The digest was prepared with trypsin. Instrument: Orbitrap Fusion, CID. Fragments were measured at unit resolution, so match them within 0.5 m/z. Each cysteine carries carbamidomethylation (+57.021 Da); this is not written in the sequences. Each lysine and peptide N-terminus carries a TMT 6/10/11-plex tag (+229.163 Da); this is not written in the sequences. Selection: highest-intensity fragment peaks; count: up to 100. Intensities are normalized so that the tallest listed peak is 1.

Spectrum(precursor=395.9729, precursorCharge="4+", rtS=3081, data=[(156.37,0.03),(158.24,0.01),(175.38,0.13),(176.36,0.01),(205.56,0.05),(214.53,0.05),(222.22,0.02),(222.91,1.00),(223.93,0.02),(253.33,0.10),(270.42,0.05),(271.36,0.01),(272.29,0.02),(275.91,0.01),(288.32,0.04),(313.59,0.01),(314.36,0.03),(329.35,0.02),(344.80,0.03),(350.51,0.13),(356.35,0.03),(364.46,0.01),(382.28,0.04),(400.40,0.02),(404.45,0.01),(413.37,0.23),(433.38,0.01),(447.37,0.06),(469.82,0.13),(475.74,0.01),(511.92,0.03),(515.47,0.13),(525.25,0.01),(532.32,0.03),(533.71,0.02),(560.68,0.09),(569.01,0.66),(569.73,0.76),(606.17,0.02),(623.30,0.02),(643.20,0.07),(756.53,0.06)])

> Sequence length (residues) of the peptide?
A total of 11 residues.

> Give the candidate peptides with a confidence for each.
VADQIHEDLRR
Conf.: confident, 99%

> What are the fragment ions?
y1 +R	175.38
y3^2+ +LR	222.91
y5^2+ +ED	344.80
y6^2+ +H	413.37
b3 +VAD	515.47
b5 +QI	756.53
b6^2+ +H	447.37
b7^2+ +E	511.92
b8^2+ +D	569.73
y2-NH3	314.36
y8-H2O^3+	350.51
b2-H2O	382.28
b8-H2O^2+	560.68
y7^2+ or b10^3+	469.82

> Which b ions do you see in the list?
b3, b5, b6, b7 and b8.

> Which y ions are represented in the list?
y1, y3, y5 and y6.

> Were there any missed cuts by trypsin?
Cleavage was missed after R10, for a total of 1.